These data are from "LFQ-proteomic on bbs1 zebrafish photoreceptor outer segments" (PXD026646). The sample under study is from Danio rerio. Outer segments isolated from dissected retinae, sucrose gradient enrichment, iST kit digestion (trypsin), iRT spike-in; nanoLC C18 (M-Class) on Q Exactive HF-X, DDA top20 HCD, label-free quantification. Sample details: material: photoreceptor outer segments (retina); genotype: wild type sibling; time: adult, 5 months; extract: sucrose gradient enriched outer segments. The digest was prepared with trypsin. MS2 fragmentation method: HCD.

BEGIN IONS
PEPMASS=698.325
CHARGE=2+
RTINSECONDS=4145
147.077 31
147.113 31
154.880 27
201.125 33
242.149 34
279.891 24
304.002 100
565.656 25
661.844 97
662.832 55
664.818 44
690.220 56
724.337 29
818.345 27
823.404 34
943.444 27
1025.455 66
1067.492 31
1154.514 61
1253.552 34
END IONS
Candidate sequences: {"AAVESDVDFWEK": "almost certain, 99%"}
Share of listed intensity explained: 33% | Backbone bonds with an ion: 6 of 11 | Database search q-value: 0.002 | Protein match: Peroxisomal biogenesis factor 5 isoform X1 (pex5, A0AC58HFT8) | Neutral mass: 1394.635 Da
Labelled peaks:
147.113 y1
724.337 y5
823.404 y6
1025.455 y8
1154.514 y9
1253.552 y10
242.149 b3